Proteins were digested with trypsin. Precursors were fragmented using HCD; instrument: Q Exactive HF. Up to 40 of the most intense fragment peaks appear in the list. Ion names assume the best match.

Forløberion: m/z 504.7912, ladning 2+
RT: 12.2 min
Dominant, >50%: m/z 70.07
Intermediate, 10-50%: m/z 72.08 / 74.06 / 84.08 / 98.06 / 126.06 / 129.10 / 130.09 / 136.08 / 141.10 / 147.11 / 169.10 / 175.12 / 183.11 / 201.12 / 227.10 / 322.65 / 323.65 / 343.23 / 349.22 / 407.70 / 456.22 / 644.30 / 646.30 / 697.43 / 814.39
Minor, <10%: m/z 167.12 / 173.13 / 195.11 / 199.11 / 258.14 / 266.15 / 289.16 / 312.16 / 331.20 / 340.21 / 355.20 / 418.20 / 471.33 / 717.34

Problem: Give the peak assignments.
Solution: {"P immonium": 70.07, "V immonium": 72.08, "T immonium": 74.06, "K-NH3 immonium": 84.08, "y(1)-H2O": 129.10, "y(1)-NH3": 130.09, "y(1)": 147.11, "a(2)": 183.11, "b(3)": 312.16, "y(6)-H2O++": 340.21, "y(3)": 343.23, "y(6)++": 349.22, "internal PEK": 355.20, "y(4)": 471.33, "y(6)": 697.43}

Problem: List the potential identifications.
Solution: (-17.03)-QVTPEKPVK
ID confidence: 0.99
Alternatives: none

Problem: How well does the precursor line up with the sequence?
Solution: That is an error of +2.7 ppm, since the calculated m/z is 504.7898.